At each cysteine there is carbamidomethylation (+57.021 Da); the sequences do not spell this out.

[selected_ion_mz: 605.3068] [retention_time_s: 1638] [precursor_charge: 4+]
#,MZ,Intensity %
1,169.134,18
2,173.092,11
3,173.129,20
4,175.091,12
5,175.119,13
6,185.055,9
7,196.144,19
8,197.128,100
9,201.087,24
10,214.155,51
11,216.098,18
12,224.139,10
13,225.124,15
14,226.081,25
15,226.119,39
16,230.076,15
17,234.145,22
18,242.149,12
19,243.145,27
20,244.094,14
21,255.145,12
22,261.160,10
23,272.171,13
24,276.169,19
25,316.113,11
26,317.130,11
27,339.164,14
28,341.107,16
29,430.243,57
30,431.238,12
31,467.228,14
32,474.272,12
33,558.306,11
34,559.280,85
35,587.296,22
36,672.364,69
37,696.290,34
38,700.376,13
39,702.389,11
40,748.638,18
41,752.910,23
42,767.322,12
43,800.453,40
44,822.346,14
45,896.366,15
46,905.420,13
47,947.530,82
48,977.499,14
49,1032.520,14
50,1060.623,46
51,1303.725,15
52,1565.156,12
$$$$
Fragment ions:
559.280	y5
947.530	y8
672.364	y6
430.243	y4
214.155	a2
1060.623	y9
800.453	y7
696.290	b6-18
243.145	int(NK)
226.081	int(NE-18)
201.087	int(AE)
752.910	y13^2
276.169	int(FK)
216.098	int(NE-28)
896.366	b8-18
230.076	int(ND)
225.124	b2-17
467.228	b4-18
339.164	b3-17
244.094	int(NE)
272.171	y2
175.119	y1
767.322	b7-18
474.272	y8^2
255.145	y2-17
242.149	b2
173.092	int(AE-28)
316.113	int(DAE)
317.130	int(AMN)
224.139	b2-18
261.160	int(IF)
Ranked matches:
1. QINENDAEAMNKIFKIEGTPR (99%)
Modified residues: none; Formula: C103H168N30O35S; Precursor mass error: -1.2 ppm; Intensity explained: 66%; Backbone bonds with an ion: 10 of 20; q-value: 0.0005; Residues the ladder does not order: Q1-I2, N3-E8, A9-K12, G18-T19

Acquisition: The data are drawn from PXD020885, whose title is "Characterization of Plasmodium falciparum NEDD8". Source organism: Saccharomyces cerevisiae. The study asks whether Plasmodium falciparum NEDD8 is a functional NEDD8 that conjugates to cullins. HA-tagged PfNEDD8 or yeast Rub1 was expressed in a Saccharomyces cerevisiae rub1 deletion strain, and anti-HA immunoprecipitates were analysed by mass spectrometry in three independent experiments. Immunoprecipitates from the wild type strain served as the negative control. Experimental condition: strain: BY4741; material: anti-HA immunoprecipitate of cell lysate; genotype: rub1 deletion expressing HA-tagged yeast Rub1; treatment: anti-HA immunoprecipitation; medium: YPD; extract: in-gel tryptic digest. Digestion enzyme: trypsin. The peptide ions were fragmented by HCD; the mass spectrometer was Q Exactive HF.